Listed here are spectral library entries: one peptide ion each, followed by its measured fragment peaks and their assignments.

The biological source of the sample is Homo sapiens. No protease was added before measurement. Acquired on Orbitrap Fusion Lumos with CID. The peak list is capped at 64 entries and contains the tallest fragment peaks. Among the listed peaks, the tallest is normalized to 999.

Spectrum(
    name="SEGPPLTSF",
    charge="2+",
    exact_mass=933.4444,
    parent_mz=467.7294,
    mzs=np.array([151.082, 165.054, 166.086, 178.260, 182.081, 184.073, 189.087, 202.107, 217.082, 228.134, 235.107, 251.149, 253.118, 295.165, 302.149, 319.143, 336.154, 343.824, 354.165, 366.202, 371.158, 375.187, 376.185, 397.291, 407.168, 411.710, 415.233, 425.179, 431.169, 431.230, 432.238, 434.624, 436.422, 436.564, 436.709, 449.142, 449.178, 449.211, 449.243, 449.719, 450.254, 450.735, 537.538, 538.158, 543.294, 561.303, 563.279, 564.300, 568.270, 570.329, 581.293, 591.314, 626.329, 639.309, 661.356, 664.328, 682.341, 685.352, 700.365, 718.378, 751.362, 752.394, 769.373, 804.388]),
    intensities=np.array([166, 58, 232, 423, 215, 59, 131, 89, 143, 56, 63, 135, 562, 33, 33, 101, 32, 49, 754, 79, 70, 117, 74, 85, 59, 186, 32, 59, 32, 51, 144, 58, 87, 84, 173, 81, 123, 104, 110, 877, 222, 196, 73, 176, 54, 191, 76, 80, 112, 66, 999, 140, 226, 99, 70, 91, 598, 163, 160, 67, 135, 415, 380, 196]),
    ann=["", "", "y1", "", "", "", "a2", "", "b2", "", "y2-18", "", "y2", "", "", "", "y3-18", "", "y3", "", "b4", "", "", "", "", "", "", "", "", "", "", "", "", "", "", "", "", "", "y4-18", "", "", "", "", "", "", "", "b6-18", "y5", "", "", "b6", "", "", "", "y6", "b7-18", "b7", "", "y7-18", "y7", "b8-18", "", "b8", ""]
)
Probability correct: 99%

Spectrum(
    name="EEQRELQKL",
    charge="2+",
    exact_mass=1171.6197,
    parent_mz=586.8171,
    mzs=np.array([178.254, 178.264, 222.124, 232.140, 239.150, 240.134, 241.082, 243.170, 260.197, 285.190, 369.140, 370.245, 371.229, 388.230, 388.253, 448.769, 449.264, 456.053, 457.775, 501.340, 503.755, 512.761, 513.292, 513.792, 521.270, 522.297, 525.242, 530.275, 543.255, 555.262, 558.318, 559.806, 560.228, 560.376, 560.737, 563.818, 564.313, 565.235, 568.244, 568.703, 568.751, 568.806, 569.025, 569.305, 630.383, 638.364, 654.284, 655.352, 672.296, 726.353, 767.369, 783.449, 784.395, 785.380, 786.484, 895.428, 912.458, 913.438, 914.539, 922.363, 955.458, 1023.520, 1041.531, 1042.532]),
    intensities=np.array([59, 110, 26, 64, 85, 159, 15, 33, 224, 15, 39, 63, 67, 39, 19, 76, 76, 16, 294, 58, 16, 30, 17, 17, 247, 88, 37, 338, 62, 15, 32, 56, 17, 16, 16, 15, 32, 53, 39, 15, 50, 177, 36, 287, 17, 14, 131, 49, 129, 17, 379, 40, 29, 283, 33, 724, 16, 999, 25, 56, 26, 57, 14, 15]),
    ann=["", "", "", "", "", "", "b2-18", "y2-17", "y2", "", "b3-18", "y3-18", "y3-17", "", "y3", "y7-18^2", "y7-17^2", "", "y7^2", "y4", "", "b8-17^2", "y8-18^2", "y8-18^2 iso1", "b8^2", "y8^2", "b4-18", "", "b4", "", "", "", "", "", "", "", "", "", "", "", "", "", "", "", "y5", "", "b5-18", "", "b5", "", "b6-18", "", "", "b6", "y6", "b7-18", "", "b7", "y7", "", "", "b8-18", "b8", "b8 iso1"]
)
Probability correct: 99%

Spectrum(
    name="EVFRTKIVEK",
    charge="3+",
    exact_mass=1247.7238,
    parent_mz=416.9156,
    mzs=np.array([120.081, 129.102, 130.086, 147.113, 151.083, 178.262, 183.113, 185.165, 201.124, 217.082, 219.149, 229.118, 230.149, 240.134, 244.657, 245.077, 258.145, 276.155, 300.640, 308.682, 325.186, 346.972, 363.209, 372.214, 375.223, 386.251, 395.235, 398.908, 404.908, 410.911, 418.725, 419.750, 427.731, 428.755, 437.279, 445.230, 464.292, 465.778, 472.217, 478.291, 488.308, 489.243, 493.274, 501.772, 510.814, 514.277, 515.312, 517.301, 524.312, 528.814, 533.320, 533.807, 542.811, 551.817, 560.819, 588.311, 597.314, 600.274, 615.325, 632.352, 649.367, 743.421, 854.453, 967.538]),
    intensities=np.array([85, 298, 256, 411, 93, 170, 202, 99, 145, 181, 108, 81, 108, 144, 196, 255, 110, 127, 129, 93, 314, 85, 119, 134, 525, 220, 193, 123, 186, 629, 108, 353, 102, 328, 120, 251, 184, 247, 96, 188, 943, 127, 127, 812, 676, 340, 205, 144, 98, 378, 92, 170, 999, 955, 146, 189, 91, 202, 468, 112, 281, 351, 196, 225]),
    ann=["Imm-F", "y1-18", "y1-17", "y1", "", "", "", "", "a2", "", "", "b2", "int TK", "", "y4^2", "", "y2-18", "y2", "", "", "", "", "", "b6-18^2", "y3", "int RTK", "", "", "", "precursor-18^3", "", "", "", "b7-18^2", "y7^2", "", "", "", "", "b8-18^2", "y4", "", "", "", "y8^2", "b4-18", "", "", "", "", "int FRTK", "", "b9-18^2", "b9^2", "", "", "", "", "b5-18", "", "", "b6-18", "", ""]
)
Probability correct: 99%

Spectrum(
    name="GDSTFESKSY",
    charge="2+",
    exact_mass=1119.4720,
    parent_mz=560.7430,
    mzs=np.array([151.061, 151.070, 151.082, 151.094, 151.104, 151.114, 178.259, 182.081, 219.080, 269.112, 304.162, 318.148, 322.155, 329.116, 343.124, 360.199, 397.208, 411.163, 421.223, 431.234, 465.714, 482.726, 484.242, 490.193, 496.250, 517.539, 522.271, 524.245, 528.206, 528.291, 529.279, 531.310, 533.730, 534.253, 537.741, 538.248, 538.746, 540.735, 542.256, 542.310, 542.732, 542.774, 543.264, 543.316, 543.750, 579.291, 613.282, 622.942, 637.246, 659.348, 692.378, 731.390, 743.277, 760.352, 791.305, 791.801, 801.425, 802.423, 806.413, 852.374, 888.428, 901.495, 921.401, 939.404]),
    intensities=np.array([45, 41, 298, 131, 48, 42, 605, 133, 46, 179, 38, 111, 132, 39, 52, 146, 95, 140, 155, 137, 108, 121, 157, 104, 39, 41, 198, 504, 94, 54, 177, 49, 98, 114, 40, 53, 58, 42, 115, 99, 396, 315, 400, 356, 80, 999, 240, 37, 57, 45, 139, 41, 59, 299, 118, 243, 156, 389, 113, 362, 47, 110, 117, 424]),
    ann=["", "", "", "", "", "", "", "y1", "", "y2", "", "", "", "", "b4-18", "", "y3", "", "", "", "y8-18^2", "", "y4", "b5-18", "", "", "", "", "", "", "", "", "", "", "", "", "", "", "", "", "", "", "", "", "", "", "y5", "", "b6", "", "", "", "", "y6", "", "", "", "", "", "b8", "", "", "b9-18", "b9"]
)
Probability correct: 99%